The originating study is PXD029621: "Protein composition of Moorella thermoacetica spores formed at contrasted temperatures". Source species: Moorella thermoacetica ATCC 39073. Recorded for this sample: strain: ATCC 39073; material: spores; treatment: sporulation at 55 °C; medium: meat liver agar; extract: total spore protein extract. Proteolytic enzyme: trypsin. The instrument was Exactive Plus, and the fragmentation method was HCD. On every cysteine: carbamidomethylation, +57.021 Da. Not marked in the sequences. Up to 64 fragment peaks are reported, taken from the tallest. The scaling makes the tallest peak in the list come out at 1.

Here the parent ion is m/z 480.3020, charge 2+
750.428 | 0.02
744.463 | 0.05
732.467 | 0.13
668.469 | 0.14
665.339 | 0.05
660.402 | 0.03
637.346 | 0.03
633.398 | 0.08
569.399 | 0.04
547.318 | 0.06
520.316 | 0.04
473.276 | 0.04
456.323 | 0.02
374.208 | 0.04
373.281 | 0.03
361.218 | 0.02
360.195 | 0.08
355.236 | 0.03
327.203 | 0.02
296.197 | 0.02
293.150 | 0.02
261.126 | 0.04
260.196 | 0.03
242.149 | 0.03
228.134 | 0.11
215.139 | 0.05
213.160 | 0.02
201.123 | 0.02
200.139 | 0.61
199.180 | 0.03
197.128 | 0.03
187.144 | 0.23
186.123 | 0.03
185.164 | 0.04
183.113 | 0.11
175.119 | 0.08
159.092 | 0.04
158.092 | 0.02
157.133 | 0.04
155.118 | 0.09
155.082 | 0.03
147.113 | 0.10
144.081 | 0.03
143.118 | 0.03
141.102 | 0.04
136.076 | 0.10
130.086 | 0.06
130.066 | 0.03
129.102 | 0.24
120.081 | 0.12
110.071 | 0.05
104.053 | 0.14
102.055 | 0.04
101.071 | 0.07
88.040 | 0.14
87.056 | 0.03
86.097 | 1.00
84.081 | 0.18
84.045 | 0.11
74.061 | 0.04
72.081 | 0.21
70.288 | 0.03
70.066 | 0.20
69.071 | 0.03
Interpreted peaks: y1 +K = 147.113; y2 +L = 260.196; y3 +L = 373.281; y4 +M(+15.99) = 520.316; y5 +I = 633.398; y6 +V = 732.467; b2 +NI = 228.134; b3 +V = 327.203; y1-18 = 129.102; y1-17 = 130.086; y5-64 = 569.399; y6-64 = 668.469; a1 = 87.056; a2 = 200.139; int. IV-28 = 185.164; int. IV = 213.160; int. IM(+15.99) = 261.126; int. VIM(+15.99) = 360.195; int. IM(+15.99)L = 374.208; int. IVIM(+15.99) = 473.276; imm(V) = 72.081; imm(K-17) = 84.081; imm(L/I) = 86.097; imm(M) = 104.053
Rank 1: NIVIM(+15.99)LLK
Probability: 99%
Modified residues: oxidation on M5
Formula: C44H82N10O11S
Theoretical neutral mass: 958.5885 Da
Error: +1.0 ppm
Explained intensity: 61%
Bonds covered: 6 of 7
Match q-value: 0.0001